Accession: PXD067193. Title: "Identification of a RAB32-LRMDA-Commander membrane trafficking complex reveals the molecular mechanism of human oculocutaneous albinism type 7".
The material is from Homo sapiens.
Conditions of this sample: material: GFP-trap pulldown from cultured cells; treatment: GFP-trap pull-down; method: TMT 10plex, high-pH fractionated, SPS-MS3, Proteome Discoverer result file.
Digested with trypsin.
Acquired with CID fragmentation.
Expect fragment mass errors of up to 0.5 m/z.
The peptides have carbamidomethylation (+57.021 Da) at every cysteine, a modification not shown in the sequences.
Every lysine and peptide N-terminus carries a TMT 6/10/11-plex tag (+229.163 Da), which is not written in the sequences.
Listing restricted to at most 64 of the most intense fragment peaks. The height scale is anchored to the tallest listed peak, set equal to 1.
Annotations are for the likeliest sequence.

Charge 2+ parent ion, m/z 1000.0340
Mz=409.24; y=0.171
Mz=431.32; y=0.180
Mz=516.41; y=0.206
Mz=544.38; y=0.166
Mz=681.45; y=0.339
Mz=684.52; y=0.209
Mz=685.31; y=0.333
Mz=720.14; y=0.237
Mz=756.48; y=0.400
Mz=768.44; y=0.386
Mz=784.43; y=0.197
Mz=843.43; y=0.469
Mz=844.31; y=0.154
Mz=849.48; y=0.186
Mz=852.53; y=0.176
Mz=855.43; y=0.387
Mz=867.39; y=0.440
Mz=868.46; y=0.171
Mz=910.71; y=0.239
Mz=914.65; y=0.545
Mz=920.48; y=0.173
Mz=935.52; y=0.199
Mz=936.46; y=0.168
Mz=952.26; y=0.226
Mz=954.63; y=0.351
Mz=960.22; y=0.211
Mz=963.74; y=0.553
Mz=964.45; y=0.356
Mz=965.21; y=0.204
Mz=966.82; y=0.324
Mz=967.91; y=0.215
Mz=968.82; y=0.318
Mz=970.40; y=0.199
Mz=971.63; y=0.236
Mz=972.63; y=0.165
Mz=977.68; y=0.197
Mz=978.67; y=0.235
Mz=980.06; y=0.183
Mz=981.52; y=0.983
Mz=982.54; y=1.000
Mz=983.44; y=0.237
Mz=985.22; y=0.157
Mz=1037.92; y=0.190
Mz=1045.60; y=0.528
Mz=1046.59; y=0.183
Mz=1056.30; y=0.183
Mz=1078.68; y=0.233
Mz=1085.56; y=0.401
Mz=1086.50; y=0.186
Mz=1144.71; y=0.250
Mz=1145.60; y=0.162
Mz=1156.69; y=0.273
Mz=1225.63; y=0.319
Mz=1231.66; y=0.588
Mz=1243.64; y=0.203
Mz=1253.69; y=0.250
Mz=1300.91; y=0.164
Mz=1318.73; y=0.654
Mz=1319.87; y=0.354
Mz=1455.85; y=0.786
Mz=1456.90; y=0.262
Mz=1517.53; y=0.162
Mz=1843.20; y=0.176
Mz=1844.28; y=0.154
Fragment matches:
* 756.48 = y8
* 843.43 = y9
* 914.65 = y10
* 1045.60 = y11
* 1144.71 = y12
* 1231.66 = y13
* 1318.73 = y14
* 1455.85 = y15
* 431.32 = b2
* 544.38 = b3
* 681.45 = b4
* 768.44 = b5
* 855.43 = b6
* 954.63 = b7
* 1085.56 = b8
* 1156.69 = b9
* 1243.64 = b10
* 1225.63 = b10-H2O
* 516.41 = a3
* 844.31 = y9 M+1
* 1046.59 = y11 M+1
* 1086.50 = b8 M+1
* 1145.60 = y12 M+1
* 1319.87 = y14 M+1
* 1456.90 = y15 M+1
Proposed peptide: SNIHSSVMASPGGLSAVR
Posterior probability: 99%
Monoisotopic mass: 1998.0519 Da | Precursor error: +0.7 ppm | Cleavages seen: 9 of 17 | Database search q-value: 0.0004 | Neutral mass: 1998.053 Da | Order taken from the database: S1-N2, P11-R18